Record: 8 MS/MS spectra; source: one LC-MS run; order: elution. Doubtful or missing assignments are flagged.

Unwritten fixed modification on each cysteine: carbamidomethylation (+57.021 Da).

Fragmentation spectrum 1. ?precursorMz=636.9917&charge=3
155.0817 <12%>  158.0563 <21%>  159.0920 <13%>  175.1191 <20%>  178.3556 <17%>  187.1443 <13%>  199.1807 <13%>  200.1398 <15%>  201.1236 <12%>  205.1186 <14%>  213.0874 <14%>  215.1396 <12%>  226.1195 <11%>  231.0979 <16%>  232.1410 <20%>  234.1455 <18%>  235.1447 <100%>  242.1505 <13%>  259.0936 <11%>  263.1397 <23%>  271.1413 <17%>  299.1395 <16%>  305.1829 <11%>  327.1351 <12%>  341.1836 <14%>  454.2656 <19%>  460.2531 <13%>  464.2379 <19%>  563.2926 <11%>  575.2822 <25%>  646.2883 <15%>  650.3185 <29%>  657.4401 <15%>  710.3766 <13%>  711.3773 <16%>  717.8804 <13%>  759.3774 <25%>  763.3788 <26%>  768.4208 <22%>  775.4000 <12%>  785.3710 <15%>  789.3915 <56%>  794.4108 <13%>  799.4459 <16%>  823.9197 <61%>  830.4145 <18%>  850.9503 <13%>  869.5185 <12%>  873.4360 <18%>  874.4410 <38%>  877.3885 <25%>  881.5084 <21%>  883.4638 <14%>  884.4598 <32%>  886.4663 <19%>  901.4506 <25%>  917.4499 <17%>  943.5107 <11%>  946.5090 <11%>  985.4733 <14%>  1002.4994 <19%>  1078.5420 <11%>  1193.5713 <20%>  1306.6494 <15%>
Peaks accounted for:
immonium W: 159.0920
y2: 234.1455
a2: 235.1447
b2: 263.1397
int PDK: 341.1836
int PDKL: 454.2656
y4: 464.2379
y5: 650.3185
y12++: 717.8804
y13++: 775.4000
y14++: 823.9197
y9: 1078.5420
y10: 1193.5713
y11: 1306.6494
Call: YVPDKLDESVLWTESK (99%)
Molecular formula: C87H133N19O29
Calculated monoisotopic mass: 1907.9517 Da
Precursor mass error: +0.8 ppm

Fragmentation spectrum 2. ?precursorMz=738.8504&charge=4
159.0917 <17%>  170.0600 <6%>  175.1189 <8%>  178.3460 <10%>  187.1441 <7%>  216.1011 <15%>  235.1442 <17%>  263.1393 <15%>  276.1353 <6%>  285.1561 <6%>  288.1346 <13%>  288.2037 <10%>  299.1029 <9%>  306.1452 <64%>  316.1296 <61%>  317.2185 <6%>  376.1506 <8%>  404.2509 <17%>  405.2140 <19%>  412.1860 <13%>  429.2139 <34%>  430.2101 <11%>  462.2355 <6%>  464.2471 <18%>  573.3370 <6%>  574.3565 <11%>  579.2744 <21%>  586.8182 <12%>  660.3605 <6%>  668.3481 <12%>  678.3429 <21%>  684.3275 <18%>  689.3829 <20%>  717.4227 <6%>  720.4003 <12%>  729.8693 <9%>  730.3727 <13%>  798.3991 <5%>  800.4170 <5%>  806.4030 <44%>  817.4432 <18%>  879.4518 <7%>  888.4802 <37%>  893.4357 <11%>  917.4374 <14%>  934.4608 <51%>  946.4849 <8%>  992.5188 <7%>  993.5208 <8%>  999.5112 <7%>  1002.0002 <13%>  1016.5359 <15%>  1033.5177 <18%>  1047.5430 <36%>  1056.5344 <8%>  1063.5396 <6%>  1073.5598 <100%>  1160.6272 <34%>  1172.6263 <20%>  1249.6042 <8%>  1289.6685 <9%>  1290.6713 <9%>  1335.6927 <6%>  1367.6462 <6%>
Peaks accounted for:
y1: 175.1189
b4-H2O: 412.1860
y13++: 684.3275
y8: 806.4030
y9: 893.4357
y13: 1367.6462
Call: DVNTMPGPTQNMLSVPYDVSSGGGVHHR (60%)
Another precursor seems to contribute: WELLQQVDTSTR (2+), giving b2 316.1296, b3 429.2139, y4 464.2471, y5 579.2744, y6 678.3429, y8 934.4608, y9 1047.5430, y10 1160.6272, y11 1289.6685

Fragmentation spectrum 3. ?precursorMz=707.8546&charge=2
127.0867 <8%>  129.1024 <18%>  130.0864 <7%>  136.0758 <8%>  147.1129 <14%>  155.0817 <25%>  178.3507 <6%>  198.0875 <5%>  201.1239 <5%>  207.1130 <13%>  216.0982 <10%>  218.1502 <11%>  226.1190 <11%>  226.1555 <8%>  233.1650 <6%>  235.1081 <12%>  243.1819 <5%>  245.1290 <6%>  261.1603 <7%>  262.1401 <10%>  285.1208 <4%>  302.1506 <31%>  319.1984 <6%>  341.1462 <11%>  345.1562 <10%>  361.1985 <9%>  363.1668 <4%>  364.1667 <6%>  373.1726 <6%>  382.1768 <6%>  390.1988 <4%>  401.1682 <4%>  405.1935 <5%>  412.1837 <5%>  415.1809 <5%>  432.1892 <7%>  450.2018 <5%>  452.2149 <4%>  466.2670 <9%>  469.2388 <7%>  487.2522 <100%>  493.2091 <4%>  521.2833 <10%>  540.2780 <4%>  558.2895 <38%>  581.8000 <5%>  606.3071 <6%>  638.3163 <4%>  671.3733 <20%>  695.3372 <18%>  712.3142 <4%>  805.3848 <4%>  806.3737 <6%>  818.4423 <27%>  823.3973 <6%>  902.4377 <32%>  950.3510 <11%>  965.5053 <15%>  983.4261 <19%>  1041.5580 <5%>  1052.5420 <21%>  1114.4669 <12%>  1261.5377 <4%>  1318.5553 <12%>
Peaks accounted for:
y1-H2O: 129.1024
y1-NH3: 130.0864
y1: 147.1129
int SQ-H2O: 198.0875
a2: 207.1130
int SQ: 216.0982
int PQ: 226.1190
int FL-CO: 233.1650
b2: 235.1081
int FL: 261.1603
y2: 262.1401
int PQD: 341.1462
b3-H2O: 345.1562
b3: 363.1668
int SFF-H2O: 364.1667
y3-NH3: 373.1726
int SFF: 382.1768
y3: 390.1988
int APQD: 412.1837
b4-H2O: 432.1892
b4: 450.2018
y4-H2O: 469.2388
y4: 487.2522
y5-H2O: 540.2780
y5: 558.2895
y10-H2O++: 581.8000
y6: 671.3733
y7: 818.4423
y8: 965.5053
y9: 1052.5420
Call: FSQSFFLAPQDK (99%)
Molecular formula: C67H95N15O19
Calculated monoisotopic mass: 1413.6929 Da
Precursor mass error: +1.3 ppm

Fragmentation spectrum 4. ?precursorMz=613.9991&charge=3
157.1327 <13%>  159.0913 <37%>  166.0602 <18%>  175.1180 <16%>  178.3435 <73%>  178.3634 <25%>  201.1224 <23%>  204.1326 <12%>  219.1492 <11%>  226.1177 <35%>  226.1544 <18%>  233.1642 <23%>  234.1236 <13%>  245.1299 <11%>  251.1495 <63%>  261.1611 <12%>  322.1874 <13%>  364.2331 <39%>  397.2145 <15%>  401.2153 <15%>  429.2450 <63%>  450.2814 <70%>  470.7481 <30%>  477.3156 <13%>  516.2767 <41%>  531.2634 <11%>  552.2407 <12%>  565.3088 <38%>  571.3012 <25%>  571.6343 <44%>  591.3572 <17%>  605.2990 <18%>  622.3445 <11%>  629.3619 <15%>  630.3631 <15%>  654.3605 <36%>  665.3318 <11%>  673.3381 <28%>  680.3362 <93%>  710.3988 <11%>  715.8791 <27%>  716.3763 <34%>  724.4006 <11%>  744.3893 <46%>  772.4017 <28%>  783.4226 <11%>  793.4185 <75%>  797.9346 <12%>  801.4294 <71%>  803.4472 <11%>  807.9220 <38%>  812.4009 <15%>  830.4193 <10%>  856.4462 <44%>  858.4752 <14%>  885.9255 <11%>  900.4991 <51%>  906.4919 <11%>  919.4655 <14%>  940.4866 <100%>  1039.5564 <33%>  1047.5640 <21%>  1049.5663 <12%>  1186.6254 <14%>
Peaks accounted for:
b2: 226.1544
int FL-CO: 233.1642
int PF: 245.1299
int FL: 261.1611
y6++: 397.2145
b7++: 401.2153
y3: 450.2814
y7++: 470.7481
y4: 565.3088
y14+++: 571.3012
y14+++ isotope: 571.6343
b6: 654.3605
int PPSPFF: 673.3381
y5: 680.3362
y11++: 715.8791
y11++ isotope: 716.3763
b7-H2O: 783.4226
y6: 793.4185
b7: 801.4294
y13++: 807.9220
y14++: 856.4462
b8: 900.4991
y7: 940.4866
y8: 1039.5564
b9: 1047.5640
y9: 1186.6254
Call: KPPSPFFVFLDDFRK (99%)
Molecular formula: C91H130N20O21
Calculated monoisotopic mass: 1838.9719 Da
Precursor mass error: +1.9 ppm
Another precursor seems to contribute: IHLINLSDKPQWFLDISPQGK (4+), giving y2 204.1326, b2 251.1495, b3 364.2331, y4 429.2450, b4 477.3156, y5 516.2767, b5 591.3572, y6 629.3619, y7 744.3893

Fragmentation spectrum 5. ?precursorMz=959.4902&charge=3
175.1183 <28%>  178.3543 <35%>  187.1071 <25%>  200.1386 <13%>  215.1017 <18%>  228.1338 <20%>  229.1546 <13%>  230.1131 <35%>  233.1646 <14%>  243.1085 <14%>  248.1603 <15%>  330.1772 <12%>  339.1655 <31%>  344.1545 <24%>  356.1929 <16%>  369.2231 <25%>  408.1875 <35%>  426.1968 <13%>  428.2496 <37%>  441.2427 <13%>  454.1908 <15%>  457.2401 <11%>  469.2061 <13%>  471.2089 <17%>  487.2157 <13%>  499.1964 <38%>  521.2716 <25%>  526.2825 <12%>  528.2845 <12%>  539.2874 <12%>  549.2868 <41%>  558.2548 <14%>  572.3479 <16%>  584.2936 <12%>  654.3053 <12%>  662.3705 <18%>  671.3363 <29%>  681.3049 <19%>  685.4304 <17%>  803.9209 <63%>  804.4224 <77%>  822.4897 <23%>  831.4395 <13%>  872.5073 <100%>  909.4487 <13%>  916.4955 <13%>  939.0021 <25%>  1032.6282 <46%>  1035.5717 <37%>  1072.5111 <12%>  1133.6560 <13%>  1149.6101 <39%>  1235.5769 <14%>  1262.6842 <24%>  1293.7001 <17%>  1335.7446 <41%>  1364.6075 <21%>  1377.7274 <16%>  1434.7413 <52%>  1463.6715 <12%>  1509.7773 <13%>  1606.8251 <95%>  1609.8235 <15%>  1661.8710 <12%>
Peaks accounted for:
y1: 175.1183
a2: 187.1071
b2: 215.1017
int TQN: 344.1545
int QNL: 356.1929
b4-H2O: 426.1968
int TQNL: 457.2401
b5: 558.2548
y5: 572.3479
b6-NH3: 654.3053
b6: 671.3363
y6: 685.4304
y14++: 803.9209
y14++ isotope: 804.4224
y7: 822.4897
y9: 1032.6282
y11: 1293.7001
y13: 1509.7773
y14: 1606.8251
Call: DVTQNLIEGSNVPSECTPIHLNLVAR (90%)
Molecular formula: C122H202N36O42S
Calculated monoisotopic mass: 2875.4498 Da
Precursor mass error: -0.4 ppm

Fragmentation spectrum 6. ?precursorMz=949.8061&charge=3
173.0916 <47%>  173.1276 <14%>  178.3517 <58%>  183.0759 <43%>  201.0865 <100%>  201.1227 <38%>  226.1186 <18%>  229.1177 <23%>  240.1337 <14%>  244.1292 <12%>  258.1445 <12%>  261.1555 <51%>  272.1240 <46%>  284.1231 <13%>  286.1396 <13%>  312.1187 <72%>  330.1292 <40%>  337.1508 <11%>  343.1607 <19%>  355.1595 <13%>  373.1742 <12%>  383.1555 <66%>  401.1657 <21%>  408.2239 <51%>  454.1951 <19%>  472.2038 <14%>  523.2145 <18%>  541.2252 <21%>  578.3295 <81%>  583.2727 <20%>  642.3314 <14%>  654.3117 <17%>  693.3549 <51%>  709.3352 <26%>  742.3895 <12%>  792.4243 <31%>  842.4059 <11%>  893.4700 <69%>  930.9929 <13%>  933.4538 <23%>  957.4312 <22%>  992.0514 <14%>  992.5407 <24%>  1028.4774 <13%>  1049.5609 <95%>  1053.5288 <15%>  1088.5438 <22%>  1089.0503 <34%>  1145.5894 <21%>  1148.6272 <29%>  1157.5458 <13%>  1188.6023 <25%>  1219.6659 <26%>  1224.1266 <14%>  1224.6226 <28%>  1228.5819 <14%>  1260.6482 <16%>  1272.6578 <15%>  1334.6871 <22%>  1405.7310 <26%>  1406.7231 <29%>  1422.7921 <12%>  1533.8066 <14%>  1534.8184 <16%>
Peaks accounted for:
a2: 173.0916
int SL-CO: 173.1276
b2-H2O: 183.0759
b2: 201.0865
int SL: 201.1227
int GVT-H2O: 240.1337
y2-NH3: 244.1292
int GVT: 258.1445
y2: 261.1555
int AEA: 272.1240
int DAV: 286.1396
b3-H2O: 312.1187
b3: 330.1292
int AEAA: 343.1607
a4: 373.1742
b4-H2O: 383.1555
b4: 401.1657
y3: 408.2239
b5-H2O: 454.1951
b5: 472.2038
b6-H2O: 541.2252
y5: 578.3295
b7-H2O: 654.3117
y6: 693.3549
y7: 792.4243
y8: 893.4700
y18++: 930.9929
y9: 992.5407
y10: 1049.5609
y21++: 1088.5438
y21++ isotope: 1089.0503
y11: 1148.6272
y23++: 1188.6023
y12: 1219.6659
y24++: 1224.1266
y24++ isotope: 1224.6226
y13: 1334.6871
y14: 1405.7310
y14 isotope: 1406.7231
Call: EAEAASLAEDAQQKADAVGVTVDGLFNK (99%)
Molecular formula: C121H195N33O46
Calculated monoisotopic mass: 2846.3934 Da
Precursor mass error: +1.1 ppm

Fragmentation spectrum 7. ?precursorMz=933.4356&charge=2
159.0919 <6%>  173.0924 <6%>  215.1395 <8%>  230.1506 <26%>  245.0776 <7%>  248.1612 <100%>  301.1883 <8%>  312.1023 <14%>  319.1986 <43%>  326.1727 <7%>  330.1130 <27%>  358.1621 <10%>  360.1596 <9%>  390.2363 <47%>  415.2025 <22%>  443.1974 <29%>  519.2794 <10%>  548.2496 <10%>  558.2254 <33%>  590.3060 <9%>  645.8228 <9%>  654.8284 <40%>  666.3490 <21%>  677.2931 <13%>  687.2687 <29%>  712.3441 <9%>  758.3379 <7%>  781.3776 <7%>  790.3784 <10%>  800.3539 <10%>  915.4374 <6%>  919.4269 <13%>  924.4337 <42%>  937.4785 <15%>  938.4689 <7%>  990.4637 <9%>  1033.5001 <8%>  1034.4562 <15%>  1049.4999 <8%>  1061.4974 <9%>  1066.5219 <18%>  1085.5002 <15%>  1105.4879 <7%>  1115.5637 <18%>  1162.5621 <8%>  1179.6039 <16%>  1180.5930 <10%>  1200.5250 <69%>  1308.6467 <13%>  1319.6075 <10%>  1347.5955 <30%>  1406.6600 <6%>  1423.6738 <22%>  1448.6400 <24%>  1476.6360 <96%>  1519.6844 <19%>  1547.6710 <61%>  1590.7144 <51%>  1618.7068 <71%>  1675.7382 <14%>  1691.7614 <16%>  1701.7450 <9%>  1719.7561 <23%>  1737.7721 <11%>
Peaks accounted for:
int AT: 173.0924
y2-H2O: 230.1506
int DE: 245.0776
y2: 248.1612
y3-H2O: 301.1883
b3-H2O: 312.1023
y3: 319.1986
b3: 330.1130
int LDE: 358.1621
int MLD: 360.1596
y4: 390.2363
a4: 415.2025
b4: 443.1974
y5: 519.2794
int ERDF: 548.2496
b5: 558.2254
y10++: 590.3060
y11-H2O++: 645.8228
y11++: 654.8284
y6: 666.3490
b6: 687.2687
y12++: 712.3441
y7: 781.3776
b7: 800.3539
precursor-H2O++: 924.4337
y8: 937.4785
y9-NH3: 1049.4999
y9: 1066.5219
b9: 1085.5002
y10: 1179.6039
b10: 1200.5250
y11: 1308.6467
a11: 1319.6075
b11: 1347.5955
y12-NH3: 1406.6600
y12: 1423.6738
a12: 1448.6400
b12: 1476.6360
a13: 1519.6844
b13: 1547.6710
a14: 1590.7144
b14: 1618.7068
a15: 1691.7614
b15-H2O: 1701.7450
b15: 1719.7561
Call: (pyro)-QSMLDEIERDFEAATK (99%)
Molecular formula: C79H124N20O30S
Calculated monoisotopic mass: 1864.8513 Da
Precursor mass error: +2.9 ppm

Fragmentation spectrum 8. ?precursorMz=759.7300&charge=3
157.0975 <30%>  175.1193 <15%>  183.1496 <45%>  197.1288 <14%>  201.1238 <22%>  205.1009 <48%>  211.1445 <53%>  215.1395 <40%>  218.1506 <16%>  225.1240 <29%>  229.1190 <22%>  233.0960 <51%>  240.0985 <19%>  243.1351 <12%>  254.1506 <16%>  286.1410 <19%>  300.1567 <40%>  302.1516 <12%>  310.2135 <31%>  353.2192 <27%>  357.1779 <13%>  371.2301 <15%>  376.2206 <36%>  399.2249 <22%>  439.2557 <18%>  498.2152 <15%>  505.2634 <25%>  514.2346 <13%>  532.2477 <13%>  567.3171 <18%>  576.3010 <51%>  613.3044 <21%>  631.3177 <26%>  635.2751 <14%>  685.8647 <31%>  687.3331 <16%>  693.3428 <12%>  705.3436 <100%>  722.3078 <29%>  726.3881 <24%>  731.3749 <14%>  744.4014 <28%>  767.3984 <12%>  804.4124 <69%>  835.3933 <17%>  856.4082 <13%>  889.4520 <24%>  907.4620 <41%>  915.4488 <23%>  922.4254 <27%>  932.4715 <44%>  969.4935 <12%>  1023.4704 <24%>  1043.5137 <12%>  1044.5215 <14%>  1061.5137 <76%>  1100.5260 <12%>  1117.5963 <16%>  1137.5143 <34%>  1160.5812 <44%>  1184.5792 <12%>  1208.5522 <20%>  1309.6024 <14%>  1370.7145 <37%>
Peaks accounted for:
int PL-CO: 183.1496
y2-NH3: 201.1238
a2: 205.1009
int PL: 211.1445
y2: 218.1506
int EV: 229.1190
b2: 233.0960
int GEV: 286.1410
int MLG: 302.1516
int PLV: 310.2135
int VEQ: 357.1779
y4: 376.2206
int PLVE: 439.2557
y5: 505.2634
b5-H2O: 514.2346
b5: 532.2477
int PLVEQ: 567.3171
y6: 576.3010
b6-H2O: 613.3044
b6: 631.3177
y13++: 685.8647
y7-H2O: 687.3331
y7: 705.3436
b7-H2O: 726.3881
b7: 744.4014
y14++: 767.3984
y8: 804.4124
b8-H2O: 889.4520
b8: 907.4620
y9-NH3: 915.4488
y9: 932.4715
y10: 1061.5137
b10: 1117.5963
y11: 1160.5812
y13: 1370.7145
Call: TMLGEVLYPLVEQVEAESAAK (99%)
Molecular formula: C101H165N23O34S
Calculated monoisotopic mass: 2276.1610 Da
Precursor mass error: +3.1 ppm
Another precursor seems to contribute: ELGVPIVMHDYLTGGFTANTSLSHYCR (4+), giving y1 175.1193, b2 243.1351, b3 300.1567, b4 399.2249, y3 498.2152, y4 635.2751, y5 722.3078, y6 835.3933, y7 922.4254, y8 1023.4704, y9 1137.5143, y10 1208.5522, y11 1309.6024

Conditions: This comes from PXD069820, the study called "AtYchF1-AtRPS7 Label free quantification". Sample species: Arabidopsis thaliana. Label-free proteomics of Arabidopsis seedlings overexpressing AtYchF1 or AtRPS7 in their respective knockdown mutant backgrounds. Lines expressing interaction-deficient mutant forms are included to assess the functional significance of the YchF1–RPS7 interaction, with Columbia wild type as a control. Experimental condition: material: whole seedlings; time: 11 days old. The peptides result from digestion with trypsin. Precursors were fragmented using HCD; instrument: Orbitrap Fusion Lumos.